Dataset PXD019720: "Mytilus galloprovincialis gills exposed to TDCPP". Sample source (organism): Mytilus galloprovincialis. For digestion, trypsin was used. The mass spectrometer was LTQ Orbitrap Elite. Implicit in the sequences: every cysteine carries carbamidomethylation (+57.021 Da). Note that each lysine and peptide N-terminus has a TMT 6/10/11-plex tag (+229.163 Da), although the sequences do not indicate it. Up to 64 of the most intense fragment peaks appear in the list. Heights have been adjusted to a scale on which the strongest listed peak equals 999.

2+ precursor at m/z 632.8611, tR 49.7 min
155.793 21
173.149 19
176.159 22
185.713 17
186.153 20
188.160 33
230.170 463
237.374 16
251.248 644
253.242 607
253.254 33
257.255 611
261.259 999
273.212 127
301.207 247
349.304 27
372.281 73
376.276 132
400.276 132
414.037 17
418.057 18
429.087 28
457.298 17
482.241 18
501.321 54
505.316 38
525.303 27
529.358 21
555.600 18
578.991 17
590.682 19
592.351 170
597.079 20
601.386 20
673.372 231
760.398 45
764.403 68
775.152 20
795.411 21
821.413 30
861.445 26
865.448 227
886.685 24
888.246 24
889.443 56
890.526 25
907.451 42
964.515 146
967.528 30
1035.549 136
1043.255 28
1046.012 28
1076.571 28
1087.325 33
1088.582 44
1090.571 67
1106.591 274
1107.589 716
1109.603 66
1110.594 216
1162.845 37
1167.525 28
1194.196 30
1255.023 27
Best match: AVTGDSEK [0.99]
Molecular formula: C48[13C]8H95N11[15N]2O19 | Calculated mass: 1263.7076 Da | Matched intensity: 29% | Cleavages seen: 6 of 7 | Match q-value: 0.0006 | Protein: Uncharacterized protein (MGAL_10B052215, A0A8B6CHD2) | Taxon: Mytilus galloprovincialis
Assigned peaks:
155.793 21 unassigned
173.149 19 unassigned
176.159 22 unassigned
185.713 17 unassigned
186.153 20 unassigned
188.160 33 unassigned
230.170 463 cleaved tag
237.374 16 unassigned
251.248 644 unassigned
253.242 607 unassigned
253.254 33 unassigned
257.255 611 unassigned
261.259 999 unassigned
273.212 127 a(1)
301.207 247 b(1)
349.304 27 unassigned
372.281 73 a(2)
376.276 132 y(1)
400.276 132 b(2)
414.037 17 unassigned
418.057 18 unassigned
429.087 28 unassigned
457.298 17 unassigned
482.241 18 unassigned
501.321 54 b(3)
505.316 38 y(2)
525.303 27 unassigned
529.358 21 unassigned
555.600 18 unassigned
578.991 17 unassigned
590.682 19 unassigned
592.351 170 y(3)
597.079 20 unassigned
601.386 20 unassigned
673.372 231 b(5)
760.398 45 b(6)
764.403 68 y(5)
775.152 20 unassigned
795.411 21 unassigned
821.413 30 unassigned
861.445 26 unassigned
865.448 227 y(6)
886.685 24 unassigned
888.246 24 unassigned
889.443 56 b(7)
890.526 25 unassigned
907.451 42 unassigned
964.515 146 y(7)
967.528 30 unassigned
1035.549 136 unassigned
1043.255 28 unassigned
1046.012 28 unassigned
1076.571 28 unassigned
1087.325 33 unassigned
1088.582 44 unassigned
1090.571 67 unassigned
1106.591 274 unassigned
1107.589 716 unassigned
1109.603 66 unassigned
1110.594 216 unassigned
1162.845 37 unassigned
1167.525 28 unassigned
1194.196 30 unassigned
1255.023 27 unassigned